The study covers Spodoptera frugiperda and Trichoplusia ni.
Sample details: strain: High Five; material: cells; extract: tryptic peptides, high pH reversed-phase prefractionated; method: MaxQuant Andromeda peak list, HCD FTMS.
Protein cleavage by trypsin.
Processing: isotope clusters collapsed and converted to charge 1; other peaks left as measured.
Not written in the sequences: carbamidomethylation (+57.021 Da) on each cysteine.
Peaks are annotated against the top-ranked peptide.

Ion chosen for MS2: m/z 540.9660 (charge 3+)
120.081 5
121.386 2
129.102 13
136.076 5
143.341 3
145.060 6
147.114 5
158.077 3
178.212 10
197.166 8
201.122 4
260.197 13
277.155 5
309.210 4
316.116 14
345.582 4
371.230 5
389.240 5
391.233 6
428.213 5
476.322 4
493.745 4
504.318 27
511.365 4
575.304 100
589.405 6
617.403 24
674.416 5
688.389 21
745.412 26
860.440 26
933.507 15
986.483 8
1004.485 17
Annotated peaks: [(147.114, "y1"), (260.197, "y2"), (389.240, "y3"), (575.304, "y5"), (688.389, "y6"), (745.412, "y7"), (860.440, "y8"), (1004.485, "y10"), (391.233, "b3"), (504.318, "b4"), (617.403, "b5"), (309.210, "b5 2+"), (674.416, "b6"), (933.507, "b9"), (129.102, "y1-H2O"), (371.230, "y3-H2O"), (986.483, "y10-H2O"), (493.745, "y10-H2O 2+"), (476.322, "a4"), (589.405, "a5"), (145.060, "internal GS"), (277.155, "internal YL"), (316.116, "internal GEE"), (136.076, "imm Y")]
Best match: KVYLIGSN[Deamidated]GIGEELK
Confidence in the match: moderate, 65%
Other contenders: KVYLLGSN[Deamidated]GIGEELK (very low, 30%)
The sequence fits with Ile and with Leu.